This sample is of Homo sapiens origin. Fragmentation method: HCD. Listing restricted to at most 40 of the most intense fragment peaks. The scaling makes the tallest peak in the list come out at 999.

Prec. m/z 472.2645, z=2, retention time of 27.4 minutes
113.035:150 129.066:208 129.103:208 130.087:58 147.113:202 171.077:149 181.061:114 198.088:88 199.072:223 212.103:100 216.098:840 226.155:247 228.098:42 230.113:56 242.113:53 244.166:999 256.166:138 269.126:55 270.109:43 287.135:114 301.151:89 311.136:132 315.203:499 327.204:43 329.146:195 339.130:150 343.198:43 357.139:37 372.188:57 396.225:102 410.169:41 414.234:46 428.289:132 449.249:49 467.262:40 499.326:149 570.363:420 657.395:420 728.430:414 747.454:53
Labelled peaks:
- 244.166: y2
- 216.098: b2
- 315.203: y3
- 570.363: y6
- 657.395: y7
- 728.430: y8
- 226.155: y2-18
- 199.072: b2-17
- 129.103: y1-18
- 147.113: y1
- 499.326: y5
- 256.166: int(AAI)
- 428.289: y4
- 287.135: b3
- 212.103: int(ASA-18)
- 301.151: int(ASAA)
- 198.088: b2-18
- 130.087: y1-17
- 230.113: int(ASA)
- 269.126: b3-18
- 343.198: int(SAAI)
- 327.204: int(AAIA)
- 270.109: b3-17
- 357.139: b4-17
Assignment: TNASAAIAPK, confident, 99%
Chemical formula: C40H70N12O14
Theoretical neutral mass: 942.5134 Da
Intensity explained: 78%
From protein: Cytochrome P450 4F12 (CYP4F12, Q9HCS2)
Position in protein: 111-120
Order taken from the database: T1-N2